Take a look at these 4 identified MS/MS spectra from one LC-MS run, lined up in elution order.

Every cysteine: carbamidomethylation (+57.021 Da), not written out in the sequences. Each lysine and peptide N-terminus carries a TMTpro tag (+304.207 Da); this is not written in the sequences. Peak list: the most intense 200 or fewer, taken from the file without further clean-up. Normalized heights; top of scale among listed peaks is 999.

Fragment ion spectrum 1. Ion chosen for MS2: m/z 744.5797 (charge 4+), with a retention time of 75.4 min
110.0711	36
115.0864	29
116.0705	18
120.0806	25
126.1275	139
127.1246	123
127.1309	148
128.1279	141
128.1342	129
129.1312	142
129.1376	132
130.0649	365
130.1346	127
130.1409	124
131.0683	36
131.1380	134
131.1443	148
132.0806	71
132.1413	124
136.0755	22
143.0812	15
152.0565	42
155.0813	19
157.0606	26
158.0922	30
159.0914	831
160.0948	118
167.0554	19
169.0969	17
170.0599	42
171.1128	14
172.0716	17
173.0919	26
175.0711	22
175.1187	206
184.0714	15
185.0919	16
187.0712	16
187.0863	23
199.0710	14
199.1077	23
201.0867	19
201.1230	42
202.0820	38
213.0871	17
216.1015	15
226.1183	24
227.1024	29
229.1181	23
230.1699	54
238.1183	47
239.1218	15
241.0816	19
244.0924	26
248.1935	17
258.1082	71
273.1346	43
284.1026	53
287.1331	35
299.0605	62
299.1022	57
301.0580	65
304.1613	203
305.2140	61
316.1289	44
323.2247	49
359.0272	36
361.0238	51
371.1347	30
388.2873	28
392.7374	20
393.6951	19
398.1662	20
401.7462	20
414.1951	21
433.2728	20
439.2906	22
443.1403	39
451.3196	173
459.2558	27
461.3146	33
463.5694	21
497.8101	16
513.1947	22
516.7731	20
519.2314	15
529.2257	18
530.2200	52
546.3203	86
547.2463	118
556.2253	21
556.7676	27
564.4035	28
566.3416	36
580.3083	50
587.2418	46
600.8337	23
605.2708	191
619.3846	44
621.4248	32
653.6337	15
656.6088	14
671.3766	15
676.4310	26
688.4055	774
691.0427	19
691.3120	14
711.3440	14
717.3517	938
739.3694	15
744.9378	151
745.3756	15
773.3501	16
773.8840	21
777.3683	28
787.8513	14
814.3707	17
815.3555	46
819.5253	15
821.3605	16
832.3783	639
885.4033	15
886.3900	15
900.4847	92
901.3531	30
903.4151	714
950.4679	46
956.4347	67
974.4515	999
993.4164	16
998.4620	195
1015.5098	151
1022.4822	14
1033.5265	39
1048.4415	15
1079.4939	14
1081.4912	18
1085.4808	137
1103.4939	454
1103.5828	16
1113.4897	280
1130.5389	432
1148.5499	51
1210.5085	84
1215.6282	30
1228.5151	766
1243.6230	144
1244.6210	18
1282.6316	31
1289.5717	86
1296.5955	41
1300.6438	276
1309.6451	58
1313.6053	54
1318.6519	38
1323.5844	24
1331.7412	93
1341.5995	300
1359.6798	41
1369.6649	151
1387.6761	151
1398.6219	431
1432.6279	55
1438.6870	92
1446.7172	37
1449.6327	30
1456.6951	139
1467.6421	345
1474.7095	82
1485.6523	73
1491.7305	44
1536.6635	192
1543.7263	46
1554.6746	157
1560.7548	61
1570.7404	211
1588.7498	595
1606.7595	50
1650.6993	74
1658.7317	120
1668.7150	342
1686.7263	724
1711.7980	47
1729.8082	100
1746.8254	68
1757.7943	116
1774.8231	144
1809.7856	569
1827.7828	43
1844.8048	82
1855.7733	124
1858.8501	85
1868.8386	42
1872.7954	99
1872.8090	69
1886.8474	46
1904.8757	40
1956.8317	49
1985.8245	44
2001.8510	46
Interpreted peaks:
115.0864	AA-CO internal
126.1275	reporter
127.1246	reporter
127.1309	reporter
128.1279	reporter
128.1342	reporter
129.1312	reporter
129.1376	reporter
130.1346	reporter
130.1409	reporter
131.1380	reporter
131.1443	reporter
132.1413	reporter
143.0812	AA internal
157.0606	SS-H2O internal
158.0922	y1-NH3+
159.0914	W immonium
160.0948	W immonium 13C
171.1128	LG internal
172.0716	GN internal
173.0919	EA-CO internal
175.0711	SS internal
175.1187	y1+
184.0714	SN-H2O internal
185.0919	PD-CO internal
187.0712	AD internal
201.0867	EA internal
201.1230	DL-CO internal
202.0820	SN internal
213.0871	PD internal
229.1181	DL internal
244.0924	NE internal
258.1082	AAD internal
287.1331	y2-NH3+
304.1613	y2+
305.2140	whole tag
316.1289	WE internal
393.6951	b4++
414.1951	LGNE internal
443.1403	PDDD internal
461.3146	b1+
530.2200	y4-NH3+
547.2463	y4+
556.2253	PDDDL internal
587.2418	y5-NH3+
619.3846	b3+
688.4055	b4-H3PO4+
717.3517	y6+
814.3707	y7-H2O+
815.3555	y7-NH3+
832.3783	y7+
885.4033	y8-H2O+
886.3900	y8-NH3+
900.4847	b6-H3PO4+
903.4151	y8+
956.4347	y9-H2O+
974.4515	y9+
998.4620	b6+
1015.5098	b7-H3PO4+
1085.4808	y10-H2O+
1103.4939	y10+
1113.4897	b7+
1130.5389	b8-H3PO4+
1210.5085	b8-H2O+
1228.5151	b8+
1243.6230	b9-H3PO4+
1244.6210	b9-H3PO4+ 13C
1289.5717	y11+
1300.6438	b10-H3PO4+
1313.6053	a9+
1323.5844	b9-H2O+
1341.5995	b9+
1387.6761	b11-H3PO4+
1398.6219	b10+
1467.6421	b11-H2O+
1474.7095	b12-H3PO4+
1485.6523	b11+
1554.6746	b12-H2O+
1588.7498	b13-H3PO4+
1658.7317	a13+
1668.7150	b13-H2O+
1686.7263	b13+
1774.8231	b14-H3PO4+
1844.8048	y17-H2O+
1855.7733	b14-NH3+
1872.8090	b14+
2001.8510	b15+
Top hit: RSAS(+79.97)PDDDLGSSNWEAADLGNEER
Posterior probability: 0.99
Molecular formula: C112[13C]7H185N34[15N]2O51P

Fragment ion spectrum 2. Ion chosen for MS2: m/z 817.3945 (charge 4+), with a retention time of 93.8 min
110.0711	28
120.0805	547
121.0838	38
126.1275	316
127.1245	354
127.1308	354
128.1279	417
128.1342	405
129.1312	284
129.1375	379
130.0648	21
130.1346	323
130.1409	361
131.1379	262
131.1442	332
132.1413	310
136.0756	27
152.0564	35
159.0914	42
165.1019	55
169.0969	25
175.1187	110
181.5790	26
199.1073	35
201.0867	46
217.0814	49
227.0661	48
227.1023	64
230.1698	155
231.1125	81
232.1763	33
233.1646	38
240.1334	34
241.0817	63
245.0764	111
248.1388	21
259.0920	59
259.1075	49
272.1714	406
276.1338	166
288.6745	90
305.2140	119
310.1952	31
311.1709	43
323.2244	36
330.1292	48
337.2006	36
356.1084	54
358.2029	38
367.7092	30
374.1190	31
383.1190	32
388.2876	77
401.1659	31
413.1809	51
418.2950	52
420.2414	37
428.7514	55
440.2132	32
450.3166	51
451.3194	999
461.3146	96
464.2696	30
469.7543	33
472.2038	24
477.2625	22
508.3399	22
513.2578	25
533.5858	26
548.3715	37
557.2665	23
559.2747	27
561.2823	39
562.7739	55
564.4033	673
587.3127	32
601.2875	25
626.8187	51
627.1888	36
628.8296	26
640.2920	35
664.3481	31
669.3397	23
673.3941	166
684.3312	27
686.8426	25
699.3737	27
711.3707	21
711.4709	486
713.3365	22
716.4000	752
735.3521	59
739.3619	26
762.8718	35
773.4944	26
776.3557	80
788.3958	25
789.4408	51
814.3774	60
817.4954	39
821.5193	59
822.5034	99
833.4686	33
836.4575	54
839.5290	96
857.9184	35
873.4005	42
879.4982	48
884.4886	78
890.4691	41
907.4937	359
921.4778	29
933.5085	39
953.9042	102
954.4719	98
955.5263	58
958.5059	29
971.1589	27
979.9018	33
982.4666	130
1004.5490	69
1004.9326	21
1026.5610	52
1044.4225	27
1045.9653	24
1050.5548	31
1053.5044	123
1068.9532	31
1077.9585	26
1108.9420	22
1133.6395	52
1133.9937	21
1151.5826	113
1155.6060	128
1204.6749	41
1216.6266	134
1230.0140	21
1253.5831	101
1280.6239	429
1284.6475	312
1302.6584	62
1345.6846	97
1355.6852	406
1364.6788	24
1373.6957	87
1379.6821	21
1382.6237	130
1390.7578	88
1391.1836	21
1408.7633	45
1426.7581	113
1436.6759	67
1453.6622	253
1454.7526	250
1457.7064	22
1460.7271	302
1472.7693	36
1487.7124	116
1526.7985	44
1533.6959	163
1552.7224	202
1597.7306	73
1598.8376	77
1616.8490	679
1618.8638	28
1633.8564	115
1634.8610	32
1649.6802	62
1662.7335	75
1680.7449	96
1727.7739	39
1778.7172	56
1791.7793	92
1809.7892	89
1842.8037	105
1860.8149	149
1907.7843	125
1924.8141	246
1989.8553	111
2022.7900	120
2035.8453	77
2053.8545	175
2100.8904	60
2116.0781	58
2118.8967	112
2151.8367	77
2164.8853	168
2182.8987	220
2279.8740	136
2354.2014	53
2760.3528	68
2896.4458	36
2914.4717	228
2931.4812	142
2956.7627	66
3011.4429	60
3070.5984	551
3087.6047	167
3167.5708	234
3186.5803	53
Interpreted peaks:
126.1275	reporter
127.1245	reporter
127.1308	reporter
128.1279	reporter
128.1342	reporter
129.1312	reporter
129.1375	reporter
130.1346	reporter
130.1409	reporter
131.1379	reporter
131.1442	reporter
132.1413	reporter
159.0914	W immonium
175.1187	y1+
240.1334	PAA internal
272.1714	y2+
288.6745	b2++
305.2140	whole tag
311.1709	PAAA internal
330.1292	AEE internal
401.1659	AAEE internal
413.1809	PEW internal
420.2414	b1+
440.2132	PAAAE internal
562.7739	b8++
716.4000	b4-H3PO4+
773.4944	y4-H3PO4+
814.3774	b4+
857.9184	y11++
884.4886	b6-H3PO4+
954.4719	a6+
955.5263	b7-H3PO4+
958.5059	y14-H3PO4++
982.4666	b6+
1026.5610	b8-H3PO4+
1053.5044	b7+
1133.6395	y7-H3PO4+
1155.6060	b9-H3PO4+
1204.6749	y8-H3PO4+
1253.5831	b9+
1284.6475	b10-H3PO4+
1302.6584	y8+
1355.6852	b11-H3PO4+
1382.6237	b10+
1390.7578	y9-H3PO4+
1453.6622	b11+
1454.7526	b12-H3PO4+
1552.7224	b12+
1616.8490	y11-H3PO4+
2116.0781	y16-H3PO4+
Top hit: DRAS(+79.97)PAAAEEAVPEWASCLKS(+79.97)PR
Posterior probability: 0.90
Alternatives: DRAS(+79.97)PAAAEEAVPEWAS(+79.97)CLKSPR (confidence 0.10)
Molecular formula: C122[13C]14H220N34[15N]4O48P2S

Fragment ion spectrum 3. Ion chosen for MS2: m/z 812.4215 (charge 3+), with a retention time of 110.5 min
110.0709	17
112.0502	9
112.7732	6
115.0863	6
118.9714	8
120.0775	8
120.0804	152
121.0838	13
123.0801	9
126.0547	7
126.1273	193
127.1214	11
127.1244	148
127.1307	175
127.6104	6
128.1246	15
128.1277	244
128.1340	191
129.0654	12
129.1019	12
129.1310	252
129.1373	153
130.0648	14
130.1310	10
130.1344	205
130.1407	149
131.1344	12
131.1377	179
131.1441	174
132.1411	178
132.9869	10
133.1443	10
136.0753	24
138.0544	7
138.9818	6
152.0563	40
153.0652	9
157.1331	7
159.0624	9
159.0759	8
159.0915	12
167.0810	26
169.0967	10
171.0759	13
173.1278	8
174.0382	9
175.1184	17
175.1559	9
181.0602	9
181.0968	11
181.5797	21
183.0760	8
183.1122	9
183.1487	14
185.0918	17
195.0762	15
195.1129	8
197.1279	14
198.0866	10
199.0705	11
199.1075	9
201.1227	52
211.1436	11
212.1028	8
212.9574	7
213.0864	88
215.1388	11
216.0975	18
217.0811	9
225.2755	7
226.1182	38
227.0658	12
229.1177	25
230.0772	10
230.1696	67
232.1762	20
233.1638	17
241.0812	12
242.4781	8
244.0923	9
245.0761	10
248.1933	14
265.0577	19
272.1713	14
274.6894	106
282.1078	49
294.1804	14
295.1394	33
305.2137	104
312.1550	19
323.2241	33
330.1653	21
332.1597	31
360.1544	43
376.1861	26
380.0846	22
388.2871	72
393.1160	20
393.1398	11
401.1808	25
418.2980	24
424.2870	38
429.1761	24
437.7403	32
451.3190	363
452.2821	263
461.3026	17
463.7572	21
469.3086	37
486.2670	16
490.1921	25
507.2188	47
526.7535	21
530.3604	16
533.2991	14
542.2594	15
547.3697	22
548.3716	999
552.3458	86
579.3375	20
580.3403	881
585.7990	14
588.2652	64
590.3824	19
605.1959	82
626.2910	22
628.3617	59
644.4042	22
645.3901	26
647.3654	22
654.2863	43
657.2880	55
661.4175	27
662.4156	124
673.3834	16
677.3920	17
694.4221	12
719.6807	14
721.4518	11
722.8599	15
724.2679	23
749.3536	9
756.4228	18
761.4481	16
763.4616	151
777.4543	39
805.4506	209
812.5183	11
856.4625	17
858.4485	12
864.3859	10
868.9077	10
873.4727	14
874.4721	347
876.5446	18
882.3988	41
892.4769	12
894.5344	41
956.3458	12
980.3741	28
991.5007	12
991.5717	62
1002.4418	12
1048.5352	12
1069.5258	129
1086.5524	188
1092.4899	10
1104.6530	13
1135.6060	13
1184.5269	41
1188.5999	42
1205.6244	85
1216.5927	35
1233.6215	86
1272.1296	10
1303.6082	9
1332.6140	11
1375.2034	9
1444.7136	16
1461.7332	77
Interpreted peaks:
120.0804	F immonium
121.0838	F immonium 13C
126.1273	reporter
127.1214	reporter
127.1244	reporter
127.1307	reporter
128.1246	reporter
128.1277	reporter
128.1340	reporter
129.1310	reporter
129.1373	reporter
130.1310	reporter
130.1344	reporter
130.1407	reporter
131.1344	reporter
131.1377	reporter
131.1441	reporter
132.1411	reporter
133.1443	reporter
185.0918	PD-CO internal
197.1279	IT-H2O internal
198.0866	TN-H2O internal
201.1227	LD-CO internal
212.1028	NP internal
213.0864	PD internal
215.1388	IT internal
216.0975	TN internal
226.1182	QP internal
229.1177	LD internal
265.0577	S(+79.97)P internal
274.6894	y2++
305.2137	whole tag
312.1550	DIT-H2O internal
330.1653	DIT internal
360.1544	PDF internal
376.1861	DFL internal
380.0846	S(+79.97)PD internal
393.1160	PQS(+79.97) internal
424.2870	a1+
451.3190	y1+
452.2821	b1+
530.3604	y2-H2O+
548.3716	y2+
552.3458	a2+
580.3403	b2+
588.2652	PDFLD internal
605.1959	PQS(+79.97)PD internal
644.4042	y3-H2O+
645.3901	y3-NH3+
662.4156	y3+
677.3920	b3+
763.4616	y4+
777.4543	a4+
805.4506	b4+
874.4721	b5-H3PO4+
876.5446	y5+
991.5717	y6+
1086.5524	b7-H3PO4+
1104.6530	y7+
1184.5269	b7+
1233.6215	b8-H3PO4+
1461.7332	b10-H3PO4+
Top hit: FQPQS(+79.97)PDFLDITNPK
Posterior probability: 0.99
Molecular formula: C96[13C]14H170N21[15N]4O34P

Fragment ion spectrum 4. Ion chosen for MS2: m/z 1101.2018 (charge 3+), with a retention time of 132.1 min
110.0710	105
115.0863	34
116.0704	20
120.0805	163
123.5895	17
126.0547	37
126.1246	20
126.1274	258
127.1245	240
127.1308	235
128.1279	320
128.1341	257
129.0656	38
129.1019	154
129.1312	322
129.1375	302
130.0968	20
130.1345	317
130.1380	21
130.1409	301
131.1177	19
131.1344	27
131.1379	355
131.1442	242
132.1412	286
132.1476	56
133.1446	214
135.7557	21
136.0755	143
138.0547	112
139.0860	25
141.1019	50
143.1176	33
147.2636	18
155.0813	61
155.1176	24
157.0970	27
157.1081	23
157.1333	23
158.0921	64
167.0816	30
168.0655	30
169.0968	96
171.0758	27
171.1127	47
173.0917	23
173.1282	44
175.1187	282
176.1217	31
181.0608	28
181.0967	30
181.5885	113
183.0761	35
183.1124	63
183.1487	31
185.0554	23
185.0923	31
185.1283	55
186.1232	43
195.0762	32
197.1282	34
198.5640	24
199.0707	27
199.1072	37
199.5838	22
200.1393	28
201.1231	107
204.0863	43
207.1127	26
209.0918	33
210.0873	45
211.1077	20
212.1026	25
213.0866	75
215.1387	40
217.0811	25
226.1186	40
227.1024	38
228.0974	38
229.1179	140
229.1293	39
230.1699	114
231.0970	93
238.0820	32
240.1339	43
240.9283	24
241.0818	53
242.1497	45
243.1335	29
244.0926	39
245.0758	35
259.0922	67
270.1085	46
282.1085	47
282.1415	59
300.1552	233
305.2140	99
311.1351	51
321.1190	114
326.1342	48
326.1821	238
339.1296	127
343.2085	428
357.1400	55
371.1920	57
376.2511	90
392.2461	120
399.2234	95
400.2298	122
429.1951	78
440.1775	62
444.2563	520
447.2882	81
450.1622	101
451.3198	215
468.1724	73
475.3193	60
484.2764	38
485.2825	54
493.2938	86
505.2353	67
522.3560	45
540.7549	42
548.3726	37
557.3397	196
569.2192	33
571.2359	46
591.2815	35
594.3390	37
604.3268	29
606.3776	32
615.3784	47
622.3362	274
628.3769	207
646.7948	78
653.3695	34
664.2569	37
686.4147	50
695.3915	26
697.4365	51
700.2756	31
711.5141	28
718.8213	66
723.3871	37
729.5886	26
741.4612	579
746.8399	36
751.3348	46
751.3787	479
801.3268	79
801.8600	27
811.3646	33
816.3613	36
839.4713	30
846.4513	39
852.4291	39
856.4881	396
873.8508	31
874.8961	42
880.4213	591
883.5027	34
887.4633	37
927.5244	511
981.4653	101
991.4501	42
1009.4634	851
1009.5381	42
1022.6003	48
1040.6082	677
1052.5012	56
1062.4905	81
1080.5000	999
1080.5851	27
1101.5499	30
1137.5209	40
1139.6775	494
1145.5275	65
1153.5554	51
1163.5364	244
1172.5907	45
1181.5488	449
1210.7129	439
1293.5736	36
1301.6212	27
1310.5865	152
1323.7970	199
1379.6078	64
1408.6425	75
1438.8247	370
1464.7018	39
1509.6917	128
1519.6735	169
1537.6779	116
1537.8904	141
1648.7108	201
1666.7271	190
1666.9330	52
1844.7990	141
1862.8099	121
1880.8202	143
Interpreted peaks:
126.1246	reporter
126.1274	reporter
127.1245	reporter
127.1308	reporter
128.1279	reporter
128.1341	reporter
129.1312	reporter
129.1375	reporter
130.1345	reporter
130.1380	reporter
130.1409	reporter
131.1344	reporter
131.1379	reporter
131.1442	reporter
132.1412	reporter
132.1476	reporter
133.1446	reporter
141.1019	PA-CO internal
143.1176	AV-CO internal
155.0813	AT-H2O internal
157.1081	y1-H2O+
157.1333	LA-CO internal
158.0921	y1-NH3+
169.0968	PA internal
171.1127	AV internal
173.0917	AT internal
175.1187	y1+
176.1217	y1+ 13C
181.0967	TP-H2O internal
185.1283	LA internal
197.1282	LT-H2O internal
199.1072	TP internal
201.1231	EV-CO internal
211.1077	EV-H2O internal
213.0866	TE-H2O internal
215.1387	LT internal
229.1179	EV internal
229.1293	y2-NH3+
231.0970	TE internal
241.0818	EE-H2O internal
259.0922	EE internal
300.1552	DLA internal
305.2140	whole tag
326.1821	y3-NH3+
343.2085	y3+
371.1920	ADLA internal
392.2461	b1+
399.2234	VDLA internal
444.2563	y4+
493.2938	b2+
557.3397	y5+
594.3390	a3+
604.3268	b3-H2O+
622.3362	b3+
628.3769	y6+
723.3871	a4+
741.4612	y7+
751.3787	b4+
852.4291	a5+
856.4881	y8+
880.4213	b5+
927.5244	y9+
981.4653	a6+
991.4501	b6-H2O+
1009.4634	b6+
1022.6003	y10-H2O+
1040.6082	y10+
1052.5012	a7+
1062.4905	b7-H2O+
1080.5000	b7+
1139.6775	y11+
1153.5554	a8+
1163.5364	b8-H2O+
1181.5488	b8+
1210.7129	y12+
1310.5865	b9+
1323.7970	y13+
1379.6078	b10-H3PO4+
1438.8247	y14+
1537.6779	b12-H3PO4+
1537.8904	y15+
1666.7271	b13-H3PO4+
1666.9330	y16+
1880.8202	b15-H3PO4+
Top hit: STEEEEATES(+79.97)GTEVDLAVLADLALTPAR
Posterior probability: 0.90
Alternatives: STEEEEATESGT(+79.97)EVDLAVLADLALTPAR (confidence 0.05)
Molecular formula: C130[13C]7H227N32[15N]2O57P

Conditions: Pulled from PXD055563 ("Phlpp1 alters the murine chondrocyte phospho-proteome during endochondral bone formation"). The origin of the sample is Mus musculus. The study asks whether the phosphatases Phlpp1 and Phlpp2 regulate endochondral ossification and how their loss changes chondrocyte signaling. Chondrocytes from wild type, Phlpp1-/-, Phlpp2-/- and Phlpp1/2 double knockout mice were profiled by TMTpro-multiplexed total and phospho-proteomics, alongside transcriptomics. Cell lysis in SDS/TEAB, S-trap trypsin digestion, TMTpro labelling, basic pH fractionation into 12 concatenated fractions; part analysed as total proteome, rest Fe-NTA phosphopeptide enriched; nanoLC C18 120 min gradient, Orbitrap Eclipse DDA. Digestion: trypsin.